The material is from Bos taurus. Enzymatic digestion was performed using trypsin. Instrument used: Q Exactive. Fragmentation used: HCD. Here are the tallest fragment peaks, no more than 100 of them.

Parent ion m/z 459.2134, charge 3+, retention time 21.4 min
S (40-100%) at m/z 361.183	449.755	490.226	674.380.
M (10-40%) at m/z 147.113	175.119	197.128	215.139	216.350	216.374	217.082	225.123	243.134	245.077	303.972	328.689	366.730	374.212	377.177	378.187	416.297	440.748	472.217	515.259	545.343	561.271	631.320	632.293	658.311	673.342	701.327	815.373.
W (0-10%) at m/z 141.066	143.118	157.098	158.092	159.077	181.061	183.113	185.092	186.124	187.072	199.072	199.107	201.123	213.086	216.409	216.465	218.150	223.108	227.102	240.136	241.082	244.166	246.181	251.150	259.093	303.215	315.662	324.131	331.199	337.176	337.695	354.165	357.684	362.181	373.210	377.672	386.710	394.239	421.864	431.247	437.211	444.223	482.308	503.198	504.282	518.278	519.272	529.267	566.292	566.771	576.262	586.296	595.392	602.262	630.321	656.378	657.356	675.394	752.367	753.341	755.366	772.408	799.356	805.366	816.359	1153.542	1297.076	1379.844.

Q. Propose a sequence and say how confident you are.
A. KWEAADNAEGER (near certain)

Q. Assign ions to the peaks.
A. y3 361.183, y4 490.226, y1 175.119, y5 561.271, b6 701.327, b4 515.259, y4-H2O 472.217, b7 815.373, b3 444.223, b5 586.296, b2(2+) 158.092

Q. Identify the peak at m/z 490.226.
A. The identity of the m/z 490.226 peak is y4: the last 4 residues (EGER), charge 1+.